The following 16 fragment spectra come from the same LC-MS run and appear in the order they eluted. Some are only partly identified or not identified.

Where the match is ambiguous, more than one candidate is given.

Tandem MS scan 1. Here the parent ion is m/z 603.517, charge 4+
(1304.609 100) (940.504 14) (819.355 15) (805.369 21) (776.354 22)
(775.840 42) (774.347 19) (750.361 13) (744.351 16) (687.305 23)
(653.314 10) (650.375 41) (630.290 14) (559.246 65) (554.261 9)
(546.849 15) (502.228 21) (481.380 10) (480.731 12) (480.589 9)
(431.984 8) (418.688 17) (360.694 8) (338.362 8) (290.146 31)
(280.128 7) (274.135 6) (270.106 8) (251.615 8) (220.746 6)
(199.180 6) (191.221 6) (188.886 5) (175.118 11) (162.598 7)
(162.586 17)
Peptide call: KRPWHDGPGTGDMDSSGAGPDDR - fairly confident, 90%
Matched peaks: 175.118 is y1 | 251.615 is y4(2+) | 270.106 is DGP internal | 280.128 is y5(2+) | 290.146 is y2 | 502.228 is y4 | 559.246 is y5 | 630.290 is y6 | 687.305 is y7 | 774.347 is y8 | 775.840 is b14(2+) | 819.355 is b15(2+) | 1304.609 is b12

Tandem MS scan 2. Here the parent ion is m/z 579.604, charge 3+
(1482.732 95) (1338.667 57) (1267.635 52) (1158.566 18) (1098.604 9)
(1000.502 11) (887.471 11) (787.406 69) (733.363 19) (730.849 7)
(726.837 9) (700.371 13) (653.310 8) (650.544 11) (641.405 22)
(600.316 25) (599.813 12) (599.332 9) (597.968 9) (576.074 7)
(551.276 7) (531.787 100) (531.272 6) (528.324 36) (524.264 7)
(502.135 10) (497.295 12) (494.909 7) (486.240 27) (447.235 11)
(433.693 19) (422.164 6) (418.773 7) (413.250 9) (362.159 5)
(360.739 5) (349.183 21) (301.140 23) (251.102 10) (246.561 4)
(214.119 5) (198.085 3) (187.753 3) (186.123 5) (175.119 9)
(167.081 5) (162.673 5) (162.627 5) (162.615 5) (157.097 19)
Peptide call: GVGSAS[+79.9663]PTNVSTLHSSR - leaning, 75%; GVGS[+79.9663]ASPTNVSTLHSSR - doubtful, 20%
Positional isomers that this scan does not fully resolve.
Matched peaks (first sequence): 157.097 is b2 | 175.119 is y1 | 186.123 is a3 | 214.119 is b3 | 349.183 is y3 | 486.240 is y4 | 551.276 is y10(2+) | 599.332 is y5 | 599.813 is y11(2+) | 700.371 is y6 | 787.406 is y7 | 1000.502 is y9 | 1267.635 is y12-98 | 1338.667 is y13-98 | 1482.732 is y15-98

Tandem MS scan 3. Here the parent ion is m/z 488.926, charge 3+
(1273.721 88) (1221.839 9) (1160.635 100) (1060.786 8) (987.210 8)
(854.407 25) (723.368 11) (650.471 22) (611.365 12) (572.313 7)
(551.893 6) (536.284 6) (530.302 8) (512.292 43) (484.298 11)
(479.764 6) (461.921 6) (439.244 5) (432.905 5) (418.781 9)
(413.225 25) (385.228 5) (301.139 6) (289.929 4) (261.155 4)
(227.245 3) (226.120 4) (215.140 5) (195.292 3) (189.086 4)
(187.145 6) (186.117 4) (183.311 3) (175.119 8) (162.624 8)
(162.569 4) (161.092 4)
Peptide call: RQQVVMTEQFAK - fairly confident, 90%
Matched peaks: 385.228 is a3 | 413.225 is b3 | 484.298 is a4 | 512.292 is b4 | 611.365 is b5 | 723.368 is y6 | 854.407 is y7

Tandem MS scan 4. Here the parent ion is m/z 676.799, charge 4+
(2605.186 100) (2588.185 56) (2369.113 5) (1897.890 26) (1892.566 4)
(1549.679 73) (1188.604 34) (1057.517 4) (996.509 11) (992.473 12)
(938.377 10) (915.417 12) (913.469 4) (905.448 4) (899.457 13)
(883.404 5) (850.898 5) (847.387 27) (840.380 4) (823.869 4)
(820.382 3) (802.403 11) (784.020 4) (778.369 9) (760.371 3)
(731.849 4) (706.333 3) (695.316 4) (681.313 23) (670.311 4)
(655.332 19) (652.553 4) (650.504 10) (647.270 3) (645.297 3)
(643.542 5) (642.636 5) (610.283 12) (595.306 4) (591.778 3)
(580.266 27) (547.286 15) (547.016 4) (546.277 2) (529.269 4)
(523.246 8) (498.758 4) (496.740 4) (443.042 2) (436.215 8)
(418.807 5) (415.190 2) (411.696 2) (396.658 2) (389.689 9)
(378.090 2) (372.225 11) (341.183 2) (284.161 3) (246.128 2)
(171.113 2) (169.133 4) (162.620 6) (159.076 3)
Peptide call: SGLSFHSAASQHSHDPLS[+79.9663]PTGSSSSR - fairly confident, 90%
Matched peaks: 389.689 is y8(2+) | 436.215 is y4 | 523.246 is y5 | 529.269 is y11-98(2+) | 580.266 is y6 | 681.313 is y7 | 778.369 is y8 | 823.869 is b16(2+) | 847.387 is y9-98 | 1057.517 is y11-98 | 1549.679 is b15

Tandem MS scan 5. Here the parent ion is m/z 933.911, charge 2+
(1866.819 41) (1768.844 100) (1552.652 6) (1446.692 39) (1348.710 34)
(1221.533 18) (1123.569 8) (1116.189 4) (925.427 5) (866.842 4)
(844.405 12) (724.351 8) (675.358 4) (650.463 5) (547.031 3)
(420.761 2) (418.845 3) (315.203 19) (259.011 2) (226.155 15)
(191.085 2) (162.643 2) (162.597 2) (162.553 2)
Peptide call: SMSDPKPLS[+79.9663]PTSEDPAK - fairly confident, 90%
Matched peaks: 191.085 is a2 | 226.155 is PK internal | 315.203 is y3 | 844.405 is y8 | 1123.569 is y11-98 | 1221.533 is b11 | 1348.710 is y13-98 | 1446.692 is y13 | 1552.652 is b14 | 1866.819 is precursor

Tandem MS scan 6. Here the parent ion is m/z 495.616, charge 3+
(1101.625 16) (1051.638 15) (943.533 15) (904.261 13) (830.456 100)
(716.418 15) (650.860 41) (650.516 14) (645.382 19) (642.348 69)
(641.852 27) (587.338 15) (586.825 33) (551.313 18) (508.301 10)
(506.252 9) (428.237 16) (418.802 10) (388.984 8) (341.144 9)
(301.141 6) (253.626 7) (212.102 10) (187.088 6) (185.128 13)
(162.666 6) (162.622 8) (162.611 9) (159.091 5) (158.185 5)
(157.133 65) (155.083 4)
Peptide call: ALQASALNAWRGVK - confident, 99%
Matched peaks: 157.133 is a2 | 159.091 is immonium W | 185.128 is b2 | 551.313 is y10(2+) | 586.825 is y11(2+) | 641.852 is y12-18(2+) | 642.348 is y12-17(2+) | 645.382 is y5 | 650.860 is y12(2+) | 716.418 is y6 | 830.456 is y7 | 943.533 is y8 | 1101.625 is y10

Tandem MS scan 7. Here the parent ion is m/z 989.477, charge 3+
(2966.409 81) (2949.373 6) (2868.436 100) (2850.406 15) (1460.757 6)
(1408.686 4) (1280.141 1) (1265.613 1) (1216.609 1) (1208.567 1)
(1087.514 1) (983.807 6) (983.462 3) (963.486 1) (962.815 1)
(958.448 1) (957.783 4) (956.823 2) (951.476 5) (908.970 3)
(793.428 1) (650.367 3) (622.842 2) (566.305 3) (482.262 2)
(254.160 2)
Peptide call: RPTVESHRVS[+79.9663]ITDLQDC[+57.0215]VQLNQYK - leaning, 75%; RPTVES[+79.9663]HRVSITDLQDC[+57.0215]VQLNQYK - doubtful, 5%; RPT[+79.9663]VESHRVSITDLQDC[+57.0215]VQLNQYK - doubtful, 5%
Positional isomers that this scan does not fully resolve.
Matched peaks (first sequence): 254.160 is b2 | 482.262 is b8(2+) | 566.305 is b10-98(2+) | 622.842 is b11-98(2+) | 793.428 is y6 | 908.970 is b16-98(2+) | 956.823 is precursor-98(3+) | 983.462 is precursor-18(3+) | 983.807 is precursor-17(3+) | 1087.514 is b18(2+) | 1280.141 is b22-98(2+) | 1408.686 is y11 | 1460.757 is b13-98

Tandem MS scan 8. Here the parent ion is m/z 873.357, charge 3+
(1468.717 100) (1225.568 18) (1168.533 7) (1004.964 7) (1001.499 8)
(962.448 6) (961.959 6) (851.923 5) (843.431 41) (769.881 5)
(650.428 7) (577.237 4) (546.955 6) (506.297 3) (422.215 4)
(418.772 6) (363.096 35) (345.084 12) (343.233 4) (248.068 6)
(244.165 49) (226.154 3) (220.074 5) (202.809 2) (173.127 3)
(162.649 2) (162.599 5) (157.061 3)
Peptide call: C[+57.0215]SDMSDLSSS[+79.9663]PPGPYHQDAYVPK - tentative, 50%; C[+57.0215]SDMSDLS[+79.9663]SSPPGPYHQDAYVPK - doubtful, 20%; C[+57.0215]SDMS[+79.9663]DLSSSPPGPYHQDAYVPK - doubtful, 10%; C[+57.0215]SDMSDLSS[+79.9663]SPPGPYHQDAYVPK - doubtful, 5%
Positional isomers that this scan does not fully resolve.
Matched peaks (first sequence): 220.074 is a2 | 226.154 is y2-18 | 244.165 is y2 | 248.068 is b2 | 343.233 is y3 | 345.084 is b3-18 | 363.096 is b3 | 506.297 is y4 | 1468.717 is y13

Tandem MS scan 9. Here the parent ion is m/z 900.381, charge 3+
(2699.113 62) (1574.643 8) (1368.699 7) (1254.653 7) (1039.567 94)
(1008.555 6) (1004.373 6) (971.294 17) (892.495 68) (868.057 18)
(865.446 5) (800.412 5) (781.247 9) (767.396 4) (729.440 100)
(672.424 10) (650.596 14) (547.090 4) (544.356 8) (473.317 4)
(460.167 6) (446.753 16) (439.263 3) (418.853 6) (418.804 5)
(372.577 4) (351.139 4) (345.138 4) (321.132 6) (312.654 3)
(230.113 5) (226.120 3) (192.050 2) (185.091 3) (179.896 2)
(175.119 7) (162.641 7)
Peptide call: GS[+79.9663]HSFDEMMTQDDVFYGGAAGLKR - tentative, 55%; GSHS[+79.9663]FDEMMTQDDVFYGGAAGLKR - tentative, 40%
Positional isomers that this scan does not fully resolve.
Matched peaks (first sequence): 175.119 is y1 | 230.113 is TQ internal | 345.138 is TQD internal | 351.139 is b4-98 | 446.753 is y9(2+) | 460.167 is TQDD internal | 473.317 is y4 | 544.356 is y5 | 672.424 is y7 | 729.440 is y8 | 781.247 is b13(2+) | 892.495 is y9 | 971.294 is b8 | 1004.373 is b9-98 | 1039.567 is y10 | 1368.699 is y13 | 2699.113 is precursor

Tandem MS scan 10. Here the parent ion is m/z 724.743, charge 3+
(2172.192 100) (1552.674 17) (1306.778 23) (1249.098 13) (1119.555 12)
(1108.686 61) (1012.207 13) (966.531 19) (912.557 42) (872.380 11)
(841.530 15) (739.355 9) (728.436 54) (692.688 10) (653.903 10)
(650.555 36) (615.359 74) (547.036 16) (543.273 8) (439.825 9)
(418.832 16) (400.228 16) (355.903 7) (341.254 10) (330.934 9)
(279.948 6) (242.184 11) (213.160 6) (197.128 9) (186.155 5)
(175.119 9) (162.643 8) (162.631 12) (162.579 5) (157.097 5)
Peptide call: LKVGS[+79.9663]TSLPTPVALISKPQR - tentative, 45%; LKVGSTS[+79.9663]LPTPVALISKPQR - doubtful, 35%; LKVGST[+79.9663]SLPTPVALISKPQR - doubtful, 20%
Positional isomers that this scan does not fully resolve.
Matched peaks (first sequence): 157.097 is VG internal | 175.119 is y1 | 197.128 is PV internal | 242.184 is b2 | 341.254 is b3 | 400.228 is y3 | 615.359 is y5 | 653.903 is y12(2+) | 728.436 is y6 | 841.530 is y7 | 912.557 is y8 | 1108.686 is y10 | 1306.778 is y12

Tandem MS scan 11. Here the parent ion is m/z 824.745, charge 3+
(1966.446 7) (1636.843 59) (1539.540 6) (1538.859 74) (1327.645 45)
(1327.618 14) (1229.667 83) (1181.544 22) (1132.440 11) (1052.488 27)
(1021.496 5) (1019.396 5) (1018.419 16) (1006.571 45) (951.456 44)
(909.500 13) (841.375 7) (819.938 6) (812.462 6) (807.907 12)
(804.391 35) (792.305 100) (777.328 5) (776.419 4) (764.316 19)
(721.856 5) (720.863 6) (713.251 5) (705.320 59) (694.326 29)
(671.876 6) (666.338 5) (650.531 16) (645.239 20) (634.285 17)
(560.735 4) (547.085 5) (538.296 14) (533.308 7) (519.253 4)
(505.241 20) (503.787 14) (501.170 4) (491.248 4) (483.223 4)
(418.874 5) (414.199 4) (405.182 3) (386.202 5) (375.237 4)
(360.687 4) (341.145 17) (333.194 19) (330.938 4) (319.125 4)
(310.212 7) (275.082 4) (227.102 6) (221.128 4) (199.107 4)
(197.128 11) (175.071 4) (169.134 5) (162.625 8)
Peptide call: SSGSLSSMVPVLPGS[+79.9663]PPPPKDSLR - fairly confident, 90%
Matched peaks: 175.071 is b2 | 310.212 is PVL internal | 319.125 is b4 | 375.237 is y3 | 405.182 is SSMV internal | 414.199 is b5-18 | 503.787 is y9(2+) | 538.296 is y10-98(2+) | 671.876 is y13-98(2+) | 720.863 is y13(2+) | 812.462 is y7 | 1006.571 is y9 | 1229.667 is y12-98 | 1327.645 is y12 | 1538.859 is y15-98 | 1636.843 is y15

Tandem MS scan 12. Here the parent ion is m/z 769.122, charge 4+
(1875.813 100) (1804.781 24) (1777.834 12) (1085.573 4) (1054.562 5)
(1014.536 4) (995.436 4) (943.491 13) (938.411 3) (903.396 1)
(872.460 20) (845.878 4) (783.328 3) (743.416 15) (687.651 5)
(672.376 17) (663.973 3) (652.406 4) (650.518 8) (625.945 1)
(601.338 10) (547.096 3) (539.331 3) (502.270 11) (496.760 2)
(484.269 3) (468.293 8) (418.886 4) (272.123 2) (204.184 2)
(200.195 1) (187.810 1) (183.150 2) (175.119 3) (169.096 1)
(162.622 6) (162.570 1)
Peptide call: S[+79.9663]QSKGSVTQAHLEEAGNAIAAAEAAVQQAR - doubtful, 35%; SQSKGS[+79.9663]VTQAHLEEAGNAIAAAEAAVQQAR - doubtful, 25%; SQS[+79.9663]KGSVTQAHLEEAGNAIAAAEAAVQQAR - doubtful, 20%; SQSKGSVT[+79.9663]QAHLEEAGNAIAAAEAAVQQAR - doubtful, 10%
Positional isomers that this scan does not fully resolve.
Matched peaks (first sequence): 175.119 is y1 | 272.123 is AAE internal | 502.270 is y4 | 601.338 is y5 | 625.945 is b18(3+) | 672.376 is y6 | 743.416 is y7 | 845.878 is b16(2+) | 872.460 is y8 | 938.411 is b18(2+) | 943.491 is y9 | 1014.536 is y10 | 1085.573 is y11 | 1777.834 is b18-98 | 1804.781 is b17 | 1875.813 is b18

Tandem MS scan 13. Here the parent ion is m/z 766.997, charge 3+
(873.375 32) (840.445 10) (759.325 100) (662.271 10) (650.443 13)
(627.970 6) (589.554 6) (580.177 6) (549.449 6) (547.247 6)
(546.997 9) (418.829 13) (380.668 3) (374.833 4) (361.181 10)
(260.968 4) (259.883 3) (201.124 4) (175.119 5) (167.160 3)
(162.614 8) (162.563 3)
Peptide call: ALQELS[+79.9663]DEFAELNPDADGER - fairly confident, 90%
Matched peaks: 175.119 is y1 | 361.181 is y3 | 547.247 is y5 | 662.271 is y6 | 759.325 is y7 | 873.375 is y8

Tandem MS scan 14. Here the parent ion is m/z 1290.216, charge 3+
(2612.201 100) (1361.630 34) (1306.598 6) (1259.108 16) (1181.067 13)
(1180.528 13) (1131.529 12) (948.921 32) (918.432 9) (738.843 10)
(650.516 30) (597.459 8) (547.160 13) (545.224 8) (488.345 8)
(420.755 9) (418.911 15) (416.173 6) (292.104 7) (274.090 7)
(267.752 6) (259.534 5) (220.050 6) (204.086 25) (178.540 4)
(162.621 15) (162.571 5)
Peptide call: ASQEEEDISTS[+79.9663]PGVSEFVSDAFDAC[+57.0215]DINQEDLRK - tentative, 40%; ASQEEEDIS[+79.9663]TSPGVSEFVSDAFDAC[+57.0215]DINQEDLRK - doubtful, 15%
Positional isomers that this scan does not fully resolve.
Matched peaks (first sequence): 416.173 is b4 | 545.224 is b5 | 738.843 is y12(2+) | 948.921 is y16(2+) | 1306.598 is y23(2+) | 1361.630 is y11 | 2612.201 is y23

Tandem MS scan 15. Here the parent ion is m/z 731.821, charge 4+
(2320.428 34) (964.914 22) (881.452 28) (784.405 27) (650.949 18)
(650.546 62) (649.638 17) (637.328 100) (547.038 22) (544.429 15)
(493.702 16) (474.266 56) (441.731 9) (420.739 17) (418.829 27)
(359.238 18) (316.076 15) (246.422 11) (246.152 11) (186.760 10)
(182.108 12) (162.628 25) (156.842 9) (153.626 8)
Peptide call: S[+79.9663]ASDIKSLGS[+79.9663]PSHLSWDDPFYDIAR - doubtful, 20%; SASDIKSLGS[+79.9663]PSHLS[+79.9663]WDDPFYDIAR - doubtful, 10%; SAS[+79.9663]DIKSLGS[+79.9663]PSHLSWDDPFYDIAR - doubtful, 10%; S[+79.9663]ASDIKSLGSPSHLS[+79.9663]WDDPFYDIAR - doubtful, 5%
Positional isomers that this scan does not fully resolve.
Matched peaks (first sequence): 246.152 is y2 | 359.238 is y3 | 474.266 is y4 | 637.328 is y5 | 650.546 is y22(4+) | 784.405 is y6 | 881.452 is y7 | 964.914 is b17(2+)

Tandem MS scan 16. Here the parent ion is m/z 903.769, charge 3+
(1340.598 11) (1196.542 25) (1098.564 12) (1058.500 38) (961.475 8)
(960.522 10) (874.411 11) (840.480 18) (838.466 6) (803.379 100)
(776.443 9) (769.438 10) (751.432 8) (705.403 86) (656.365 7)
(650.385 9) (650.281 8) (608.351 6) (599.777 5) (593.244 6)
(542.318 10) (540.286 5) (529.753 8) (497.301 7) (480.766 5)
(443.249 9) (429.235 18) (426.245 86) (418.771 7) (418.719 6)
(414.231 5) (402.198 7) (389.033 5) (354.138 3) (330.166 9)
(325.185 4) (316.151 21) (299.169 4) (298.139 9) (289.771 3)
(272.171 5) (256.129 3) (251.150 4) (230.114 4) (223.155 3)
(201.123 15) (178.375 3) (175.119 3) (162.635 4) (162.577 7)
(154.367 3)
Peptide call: VTDLLGGLALTQAGSSS[+79.9663]PSAPLS[+79.9663]PGPR - tentative, 50%; VTDLLGGLALTQAGS[+79.9663]SSPSAPLS[+79.9663]PGPR - doubtful, 25%; VTDLLGGLALTQAGSS[+79.9663]SPSAPLS[+79.9663]PGPR - doubtful, 10%; VTDLLGGLALT[+79.9663]QAGSSSPSAPLS[+79.9663]PGPR - doubtful, 10%
Positional isomers that this scan does not fully resolve.
Matched peaks (first sequence): 175.119 is y1 | 201.123 is b2 | 230.114 is TQ internal | 256.129 is PSA internal | 272.171 is y2 | 298.139 is b3-18 | 299.169 is GGLA internal | 316.151 is b3 | 330.166 is TDL internal | 402.198 is y7(2+) | 426.245 is y4 | 429.235 is b4 | 443.249 is TDLL internal | 480.766 is y10-98(2+) | 529.753 is y10(2+) | 542.318 is b5 | 593.244 is y5 | 608.351 is y6-98 | 656.365 is b7 | 705.403 is y7-98 | 751.432 is b8-18 | 769.438 is b8 | 776.443 is y8-98 | 803.379 is y7 | 840.480 is b9 | 874.411 is y8 | 960.522 is y10-98 | 1058.500 is y10

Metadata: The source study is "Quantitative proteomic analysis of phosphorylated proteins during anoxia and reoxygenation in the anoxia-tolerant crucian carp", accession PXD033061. The sample material stems from Carassius carassius. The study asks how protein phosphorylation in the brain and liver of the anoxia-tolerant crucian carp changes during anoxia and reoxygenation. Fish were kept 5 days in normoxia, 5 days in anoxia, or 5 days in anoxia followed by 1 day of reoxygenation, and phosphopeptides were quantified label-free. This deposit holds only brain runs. Sample details: material: brain; extract: phosphopeptides (TiO2 enrichment). The enzyme used for digestion was trypsin. The mass spectrometer was Q Exactive.